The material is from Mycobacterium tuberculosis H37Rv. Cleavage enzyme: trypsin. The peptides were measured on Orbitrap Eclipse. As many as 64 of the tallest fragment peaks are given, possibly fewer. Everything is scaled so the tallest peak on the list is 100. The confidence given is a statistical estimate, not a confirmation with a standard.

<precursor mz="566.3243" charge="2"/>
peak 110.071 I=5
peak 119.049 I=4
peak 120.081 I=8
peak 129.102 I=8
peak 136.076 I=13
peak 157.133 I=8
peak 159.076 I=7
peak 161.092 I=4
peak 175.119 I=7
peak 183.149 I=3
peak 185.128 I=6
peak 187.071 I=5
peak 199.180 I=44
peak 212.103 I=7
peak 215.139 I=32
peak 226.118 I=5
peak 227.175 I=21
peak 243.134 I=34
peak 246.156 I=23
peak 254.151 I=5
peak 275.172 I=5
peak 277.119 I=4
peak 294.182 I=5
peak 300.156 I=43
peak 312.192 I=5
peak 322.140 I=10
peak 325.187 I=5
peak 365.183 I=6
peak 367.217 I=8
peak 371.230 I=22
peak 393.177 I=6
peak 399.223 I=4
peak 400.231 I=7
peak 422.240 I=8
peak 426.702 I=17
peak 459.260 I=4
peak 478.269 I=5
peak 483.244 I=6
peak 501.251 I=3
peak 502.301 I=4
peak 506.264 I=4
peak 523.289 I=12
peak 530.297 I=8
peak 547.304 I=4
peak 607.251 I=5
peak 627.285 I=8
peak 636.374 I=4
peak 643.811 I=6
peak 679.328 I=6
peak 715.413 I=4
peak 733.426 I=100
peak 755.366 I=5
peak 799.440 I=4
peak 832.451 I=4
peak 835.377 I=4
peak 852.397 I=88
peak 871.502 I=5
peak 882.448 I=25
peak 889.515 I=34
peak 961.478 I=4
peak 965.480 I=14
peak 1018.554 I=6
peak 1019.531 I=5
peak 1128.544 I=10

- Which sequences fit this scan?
  LEGVPLTFAGK [firm]

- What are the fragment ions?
  - y3, 275.17
- y4, 422.24
- y5, 523.29
- y6, 636.37
- y7, 733.43
- y7^2, 367.22
- y9, 889.52
- y10, 1018.55
- b2, 243.13
- b3, 300.16
- b4, 399.22
- y1-H2O, 129.10
- y5-NH3, 506.26
- y7-H2O, 715.41
- y9-H2O, 871.50
- b5-H2O, 478.27
- a2, 215.14
- a4, 371.23
- int GVP, 254.15
- int PLT-H2O, 294.18
- int PLT, 312.19
- int PLTF, 459.26
- int PLTFA, 530.30
- immonium F, 120.08
Probably co-isolated: LIIASAYLPQHEDAR, charge 3, m/z 566.31; its peaks: y1 175.12, b2 227.18, y2 246.16, y5 627.29, y7 852.40, y8 965.48, y9 1128.54